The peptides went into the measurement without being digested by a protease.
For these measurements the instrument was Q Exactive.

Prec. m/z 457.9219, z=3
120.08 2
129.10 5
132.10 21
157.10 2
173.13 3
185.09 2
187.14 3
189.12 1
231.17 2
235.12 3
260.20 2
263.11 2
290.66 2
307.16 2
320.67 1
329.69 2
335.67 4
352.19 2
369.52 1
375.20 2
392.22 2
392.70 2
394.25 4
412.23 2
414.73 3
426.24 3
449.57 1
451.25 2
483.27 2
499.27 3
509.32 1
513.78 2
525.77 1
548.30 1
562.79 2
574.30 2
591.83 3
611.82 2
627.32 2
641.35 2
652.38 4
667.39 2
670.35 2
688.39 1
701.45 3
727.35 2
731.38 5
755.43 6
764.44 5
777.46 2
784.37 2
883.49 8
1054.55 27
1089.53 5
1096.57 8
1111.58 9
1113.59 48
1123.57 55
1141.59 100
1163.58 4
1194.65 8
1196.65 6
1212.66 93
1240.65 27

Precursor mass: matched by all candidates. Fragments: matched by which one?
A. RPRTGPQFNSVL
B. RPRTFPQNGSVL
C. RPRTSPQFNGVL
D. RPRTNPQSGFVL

RPRTFPQNGSVL (B). The b and y ion matches total 5 for A, 9 for B, 5 for C and 4 for D.

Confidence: very strong, 99%
Ions assigned: imm. F = 120.08, y1 = 132.10, y2 = 231.17, b5^2 = 329.69, b8^2 = 499.27, b11-H2O^2 = 611.82, b5-NH3 = 641.35, b6 = 755.43, b7 = 883.49, b9 = 1054.55, a10 = 1113.59, b10-H2O = 1123.57, b10 = 1141.59, a11 = 1212.66, b11 = 1240.65